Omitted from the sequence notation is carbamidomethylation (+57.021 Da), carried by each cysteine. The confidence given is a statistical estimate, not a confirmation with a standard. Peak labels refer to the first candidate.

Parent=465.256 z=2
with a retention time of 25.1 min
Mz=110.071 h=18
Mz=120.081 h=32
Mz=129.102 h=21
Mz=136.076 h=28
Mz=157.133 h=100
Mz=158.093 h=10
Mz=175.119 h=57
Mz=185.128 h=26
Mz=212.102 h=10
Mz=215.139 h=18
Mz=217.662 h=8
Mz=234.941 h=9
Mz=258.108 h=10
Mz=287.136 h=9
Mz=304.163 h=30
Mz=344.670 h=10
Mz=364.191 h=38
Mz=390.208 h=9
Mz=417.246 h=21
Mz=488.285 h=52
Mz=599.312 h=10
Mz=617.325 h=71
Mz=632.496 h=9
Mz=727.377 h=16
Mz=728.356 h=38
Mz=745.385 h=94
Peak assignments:
175.119: y1
304.163: y2
417.246: y3
488.285: y4
617.325: y5
745.385: y6
185.128: b2
158.093: y1-NH3
287.136: y2-NH3
599.312: y5-H2O
727.377: y6-H2O
728.356: y6-NH3
364.191: y6-H2O++
157.133: a2
258.108: int(QE)
Candidates:
1. ALQEALER | high
Modified residues: none | Cleavages seen: 6 of 7 | Organism: Homo sapiens | Observed mass: 928.497 Da

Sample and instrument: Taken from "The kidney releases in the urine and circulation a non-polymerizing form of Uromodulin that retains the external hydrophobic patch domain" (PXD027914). Species of origin: Homo sapiens. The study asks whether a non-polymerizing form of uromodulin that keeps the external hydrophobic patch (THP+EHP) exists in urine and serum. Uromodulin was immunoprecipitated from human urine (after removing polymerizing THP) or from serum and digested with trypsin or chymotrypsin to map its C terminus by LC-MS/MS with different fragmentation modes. Conditions of this sample: material: urine; method: Orbitrap Exploris 480, FAIMS 3 compensation voltages, 180 min gradient. enzyme=trypsin. Fragment ions were generated by HCD.